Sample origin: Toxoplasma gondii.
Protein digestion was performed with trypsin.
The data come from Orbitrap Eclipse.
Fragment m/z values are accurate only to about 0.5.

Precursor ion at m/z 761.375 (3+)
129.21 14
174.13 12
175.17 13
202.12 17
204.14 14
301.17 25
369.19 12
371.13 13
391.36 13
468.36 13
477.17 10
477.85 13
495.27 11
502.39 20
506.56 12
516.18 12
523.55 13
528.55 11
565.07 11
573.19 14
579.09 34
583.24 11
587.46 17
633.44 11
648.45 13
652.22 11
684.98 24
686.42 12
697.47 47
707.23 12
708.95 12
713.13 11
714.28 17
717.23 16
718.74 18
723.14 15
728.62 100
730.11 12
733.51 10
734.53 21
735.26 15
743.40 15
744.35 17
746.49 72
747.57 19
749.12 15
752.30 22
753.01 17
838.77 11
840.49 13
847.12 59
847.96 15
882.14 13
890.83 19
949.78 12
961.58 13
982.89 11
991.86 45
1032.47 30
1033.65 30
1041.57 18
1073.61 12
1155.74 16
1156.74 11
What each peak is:
- 175.17: y1 +R
- 746.49: y8
- 961.58: y10 +SQ
- 1032.47: y11 +A
- 734.53: y15++
- 847.12: y18++ +PGA
- 991.86: y21++ +TTS
- 202.12: b2 +NS
- 301.17: b3 +V
- 744.35: b8
- 174.13: a2
- 747.57: y8 isotope
Leading candidate: NSVTTSPGAHQAVASQPSGSVGSR
ID confidence: very strong
PTMs: none; Elemental formula: C92H152N32O36; Matched intensity: 28%; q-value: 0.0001; Source protein: Uncharacterized protein (TGME49_232800, S8EZP4); Location: 275-298; Species: Toxoplasma gondii; Observed mass: 2281.103 Da; Order not fixed by the main ion series: N1-S2, T4-S6, P7-G8, H10-V13, S15-Q16, P17-S23